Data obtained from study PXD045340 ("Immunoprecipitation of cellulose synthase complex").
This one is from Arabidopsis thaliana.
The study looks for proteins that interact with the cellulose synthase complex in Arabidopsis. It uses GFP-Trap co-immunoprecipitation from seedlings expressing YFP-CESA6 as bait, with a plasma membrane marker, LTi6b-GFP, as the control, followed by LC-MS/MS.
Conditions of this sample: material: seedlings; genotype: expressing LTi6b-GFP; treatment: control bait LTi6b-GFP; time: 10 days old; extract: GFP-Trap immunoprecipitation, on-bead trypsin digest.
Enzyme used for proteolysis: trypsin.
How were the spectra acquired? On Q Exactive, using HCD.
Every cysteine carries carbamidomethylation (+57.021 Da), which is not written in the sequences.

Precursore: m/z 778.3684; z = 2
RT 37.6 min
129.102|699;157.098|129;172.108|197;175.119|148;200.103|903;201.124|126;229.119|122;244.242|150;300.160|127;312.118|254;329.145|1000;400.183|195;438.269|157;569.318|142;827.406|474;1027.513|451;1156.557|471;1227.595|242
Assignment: (+43.01)-GVEAESIEEMYKK
Reliability: 0.85
Calculated mass: 1554.7236 Da; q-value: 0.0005; Residues the ladder does not order: G1-V2, S6-E9, Y11-K13
Annotation:
y1-H2O 129.10
a2 172.11
b2 200.10
SI internal 201.12
VE internal 229.12
b3 329.15
b4 400.18
y3 438.27
y4 569.32
y8 1027.51
y9 1156.56
y10 1227.60